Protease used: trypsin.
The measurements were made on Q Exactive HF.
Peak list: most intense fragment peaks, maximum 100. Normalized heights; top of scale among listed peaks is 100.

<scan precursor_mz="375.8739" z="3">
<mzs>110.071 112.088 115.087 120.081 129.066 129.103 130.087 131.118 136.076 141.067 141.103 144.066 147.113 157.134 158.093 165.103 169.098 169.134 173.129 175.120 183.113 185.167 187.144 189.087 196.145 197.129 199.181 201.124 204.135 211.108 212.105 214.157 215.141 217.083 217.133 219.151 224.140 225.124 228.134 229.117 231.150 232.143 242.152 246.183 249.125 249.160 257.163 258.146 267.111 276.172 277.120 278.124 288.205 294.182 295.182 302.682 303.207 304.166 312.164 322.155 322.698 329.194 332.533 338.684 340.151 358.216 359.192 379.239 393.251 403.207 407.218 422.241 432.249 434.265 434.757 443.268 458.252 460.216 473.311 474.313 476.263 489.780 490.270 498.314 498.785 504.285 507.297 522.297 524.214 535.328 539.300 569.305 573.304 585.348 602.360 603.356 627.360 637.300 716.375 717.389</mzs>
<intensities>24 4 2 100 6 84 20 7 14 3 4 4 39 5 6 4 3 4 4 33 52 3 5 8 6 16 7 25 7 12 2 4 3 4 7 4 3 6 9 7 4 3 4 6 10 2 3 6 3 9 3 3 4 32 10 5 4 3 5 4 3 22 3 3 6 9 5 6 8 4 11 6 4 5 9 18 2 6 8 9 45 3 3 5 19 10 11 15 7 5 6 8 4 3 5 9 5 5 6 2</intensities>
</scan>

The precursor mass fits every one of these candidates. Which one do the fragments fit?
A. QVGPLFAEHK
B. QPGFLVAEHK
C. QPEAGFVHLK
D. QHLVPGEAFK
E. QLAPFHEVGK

E, i.e. QLAPFHEVGK. Totals of matched b and y ions: 2 for A, 2 for B, 1 for C, 3 for D and 8 for E.

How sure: secure
Annotation: imm. F = 120.081, y1-H2O = 129.103, y1 = 147.113, imm. H = 110.071, y1-NH3 = 130.087, y7++ = 407.218, b3-H2O = 295.182, y5 = 569.305, y2 = 204.135, b5-H2O = 539.300, y6 = 716.375, b2-NH3 = 225.124, b2 = 242.152, y3 = 303.207, a2 = 214.157, b7-H2O++ = 403.207, y4 = 432.249, y9-H2O++ = 490.270, b6-H2O++ = 338.684, b2-H2O = 224.140